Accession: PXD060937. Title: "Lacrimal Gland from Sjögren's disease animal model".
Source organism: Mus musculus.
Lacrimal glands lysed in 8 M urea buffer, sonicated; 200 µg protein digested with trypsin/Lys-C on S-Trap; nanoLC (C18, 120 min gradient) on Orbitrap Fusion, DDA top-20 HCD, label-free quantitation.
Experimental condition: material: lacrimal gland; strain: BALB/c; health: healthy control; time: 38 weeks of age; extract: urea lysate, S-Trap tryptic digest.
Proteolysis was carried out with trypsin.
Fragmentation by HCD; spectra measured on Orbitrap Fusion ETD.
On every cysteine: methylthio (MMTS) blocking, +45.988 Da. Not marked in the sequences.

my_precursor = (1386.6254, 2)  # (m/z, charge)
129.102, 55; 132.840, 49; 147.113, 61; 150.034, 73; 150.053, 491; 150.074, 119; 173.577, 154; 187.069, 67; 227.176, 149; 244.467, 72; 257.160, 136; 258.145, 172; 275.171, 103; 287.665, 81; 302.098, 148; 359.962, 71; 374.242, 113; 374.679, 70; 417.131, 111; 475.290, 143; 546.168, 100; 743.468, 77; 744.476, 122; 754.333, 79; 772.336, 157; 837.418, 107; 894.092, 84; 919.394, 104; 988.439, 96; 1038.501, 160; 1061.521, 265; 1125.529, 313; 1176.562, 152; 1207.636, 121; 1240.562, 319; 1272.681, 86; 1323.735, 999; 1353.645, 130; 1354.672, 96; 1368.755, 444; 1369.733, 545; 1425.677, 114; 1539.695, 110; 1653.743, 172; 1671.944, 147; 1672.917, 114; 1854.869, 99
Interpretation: LLEDGEDFSLNDALDSSNSM[+15.9949]QTVQK
Certainty: 0.99
Modifications: oxidation on M20
Matched intensity: 42%
Cleavages seen: 14 of 24
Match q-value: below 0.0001
Protein: Keratin, type I cytoskeletal 18 (Krt18, P05784)
Protein's organism: Mus musculus
Residues whose order the peaks leave open: E3-D7, S9-L10, D12-A13, S17-N18, S19-Q21
Peak labels: 129.102 = y1-H2O, 147.113 = y1, 227.176 = b2, 257.160 = y2-H2O, 258.145 = y2-NH3, 275.171 = y2, 302.098 = internal-EDG, 374.242 = y3, 475.290 = y4, 754.333 = b7-H2O, 772.336 = b7, 837.418 = y7, 919.394 = b8, 988.439 = b9-H2O, 1038.501 = y9, 1061.521 = y10-CH4SO, 1125.529 = y10, 1176.562 = y11-CH4SO, 1240.562 = y11, 1353.645 = y12, 1539.695 = y14, 1653.743 = y15